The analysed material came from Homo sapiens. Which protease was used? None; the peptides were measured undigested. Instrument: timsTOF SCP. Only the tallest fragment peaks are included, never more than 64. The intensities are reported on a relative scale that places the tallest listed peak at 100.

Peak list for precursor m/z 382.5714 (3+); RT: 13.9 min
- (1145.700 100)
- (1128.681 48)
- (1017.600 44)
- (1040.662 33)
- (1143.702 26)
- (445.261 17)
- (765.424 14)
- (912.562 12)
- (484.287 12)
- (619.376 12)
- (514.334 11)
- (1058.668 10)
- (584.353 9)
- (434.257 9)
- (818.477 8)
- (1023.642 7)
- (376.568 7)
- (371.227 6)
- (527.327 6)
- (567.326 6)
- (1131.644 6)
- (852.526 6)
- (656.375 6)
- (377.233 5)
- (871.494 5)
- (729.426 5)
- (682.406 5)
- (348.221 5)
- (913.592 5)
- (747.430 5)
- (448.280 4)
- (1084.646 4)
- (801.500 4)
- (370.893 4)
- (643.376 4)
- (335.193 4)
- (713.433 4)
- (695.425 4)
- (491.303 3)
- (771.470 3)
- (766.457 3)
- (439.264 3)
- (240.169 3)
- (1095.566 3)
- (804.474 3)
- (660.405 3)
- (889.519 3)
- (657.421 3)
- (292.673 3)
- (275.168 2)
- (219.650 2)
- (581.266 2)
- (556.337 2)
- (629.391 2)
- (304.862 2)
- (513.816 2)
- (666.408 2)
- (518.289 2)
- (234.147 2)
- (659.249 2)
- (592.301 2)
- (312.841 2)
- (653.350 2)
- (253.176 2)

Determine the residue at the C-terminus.
S, that is, serine.

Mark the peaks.
234.147 y2, 335.193 y3, 434.257 y4, 619.376 y6, 747.430 y8, 818.477 y9, 889.519 y10, 445.261 y10^2, 1017.600 y11, 527.327 b6, 584.353 b7, 292.673 b7^2, 912.562 b10, 1040.662 b11, 729.426 y8-H2O, 871.494 y10-H2O, 240.169 b2-NH3, 439.264 b5-NH3, 219.650 b5-H2O^2, 567.326 b7-NH3, 695.425 b8-NH3, 348.221 b8-NH3^2, 448.280 b10-NH3^2, 1023.642 b11-NH3, 376.568 precursor-H2O^3, 1145.700 precursor

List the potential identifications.
KKAAGAGKVTKS 99%

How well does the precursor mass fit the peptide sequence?
The m/z calculates to 382.5715, so the error is -0.4 ppm.

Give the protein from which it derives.
Elongation factor 1-alpha 1 (EEF1A1, P68104), residues 443 to 454; the same sequence is also encoded elsewhere (other genes: 1).

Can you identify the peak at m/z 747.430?
The peak at m/z 747.430 comes from y8, that is, the last 8 residues (GAGKVTKS), charge 1+.